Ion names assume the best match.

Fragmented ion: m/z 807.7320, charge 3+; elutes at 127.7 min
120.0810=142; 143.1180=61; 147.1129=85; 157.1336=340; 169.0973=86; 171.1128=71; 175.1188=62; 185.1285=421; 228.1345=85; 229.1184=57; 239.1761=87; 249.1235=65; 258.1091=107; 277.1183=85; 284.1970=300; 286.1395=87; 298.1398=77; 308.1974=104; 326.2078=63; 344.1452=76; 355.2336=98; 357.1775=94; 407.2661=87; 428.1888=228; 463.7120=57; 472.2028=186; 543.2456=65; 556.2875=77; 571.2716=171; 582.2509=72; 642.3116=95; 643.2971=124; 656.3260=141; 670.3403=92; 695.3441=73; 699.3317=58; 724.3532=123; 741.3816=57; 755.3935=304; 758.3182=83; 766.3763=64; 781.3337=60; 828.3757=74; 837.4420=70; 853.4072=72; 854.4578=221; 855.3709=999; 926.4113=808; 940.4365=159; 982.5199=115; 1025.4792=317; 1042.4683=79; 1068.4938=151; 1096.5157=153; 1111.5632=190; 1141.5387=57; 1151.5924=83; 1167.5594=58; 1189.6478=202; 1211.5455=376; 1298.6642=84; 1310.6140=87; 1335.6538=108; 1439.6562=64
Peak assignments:
120.0810  immonium F
143.1180  int VA-28
147.1129  y1
157.1336  a2
169.0973  int AP
171.1128  int VA
185.1285  b2
228.1345  int VQ
229.1184  int EV
258.1091  int QE
284.1970  b3
286.1395  int VDA
344.1452  int DEV
355.2336  b4
357.1775  int VQE
407.2661  y3
428.1888  y7(2+)
463.7120  y8(2+)
472.2028  int QEVD
643.2971  y5
656.3260  b7
755.3935  b8
758.3182  y6
854.4578  b9
855.3709  y7
926.4113  y8
982.5199  b10
1025.4792  y9
1096.5157  y10
1111.5632  b11
1211.5455  y11
1310.6140  y12
1439.6562  y13
Plausible peptides:
  AIVAGDEVVQEVDAVAPDC[Methylthio]SFLK (confidence 0.99)
PTMs: methylthio (MMTS) blocking on C19; Calculated monoisotopic mass: 2420.1603 Da; Mass error: +5.7 ppm; Backbone bonds with an ion: 17 of 22; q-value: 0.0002; Observed mass: 2420.174 Da

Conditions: The sample was taken from Rattus norvegicus. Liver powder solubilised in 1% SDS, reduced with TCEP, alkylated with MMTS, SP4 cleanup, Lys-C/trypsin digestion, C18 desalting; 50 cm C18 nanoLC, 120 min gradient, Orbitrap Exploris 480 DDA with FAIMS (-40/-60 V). Recorded for this sample: strain: BXH6 recombinant inbred; material: liver; genotype: Tuft1 nonsense mutant. Protease: trypsin. Note that the data were acquired on Orbitrap Exploris 480 with HCD fragmentation.